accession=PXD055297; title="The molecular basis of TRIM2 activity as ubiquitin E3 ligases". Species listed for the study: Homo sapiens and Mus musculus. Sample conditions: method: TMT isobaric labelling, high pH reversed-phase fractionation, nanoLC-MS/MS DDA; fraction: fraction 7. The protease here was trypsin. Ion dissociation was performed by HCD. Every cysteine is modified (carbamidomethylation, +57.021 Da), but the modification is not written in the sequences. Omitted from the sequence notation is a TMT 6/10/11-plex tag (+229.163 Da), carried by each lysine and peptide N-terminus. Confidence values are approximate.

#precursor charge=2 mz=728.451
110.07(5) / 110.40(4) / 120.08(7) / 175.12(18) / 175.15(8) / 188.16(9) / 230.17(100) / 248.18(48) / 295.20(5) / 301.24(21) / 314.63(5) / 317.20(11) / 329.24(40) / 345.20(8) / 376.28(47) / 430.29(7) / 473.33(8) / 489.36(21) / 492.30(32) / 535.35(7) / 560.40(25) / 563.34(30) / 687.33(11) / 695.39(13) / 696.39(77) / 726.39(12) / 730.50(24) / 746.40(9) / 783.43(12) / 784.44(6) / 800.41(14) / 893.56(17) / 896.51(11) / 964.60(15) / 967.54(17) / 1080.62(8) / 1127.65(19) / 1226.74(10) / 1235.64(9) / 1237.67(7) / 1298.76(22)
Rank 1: VYAYGLALK
Match confidence: almost certain
Modified residues: only the fixed ones
Elemental formula: C65[13C]8H116N12[15N]2O16
Calculated monoisotopic mass: 1454.8903 Da
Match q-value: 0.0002
From protein: ADP-sugar pyrophosphatase (Nudt5, Q9JKX6)
Location: 196-204
Fragment ions: 230.17 = tag ion, 376.28 = y1, 329.24 = b1, 492.30 = b2, 563.34 = b3, 560.40 = y3, 730.50 = y5, 489.36 = y2, 301.24 = a1, 893.56 = y6, 967.54 = b7, 964.60 = y7, 783.43 = b5, 726.39 = b4, 896.51 = b6, 1080.62 = b8, 535.35 = a3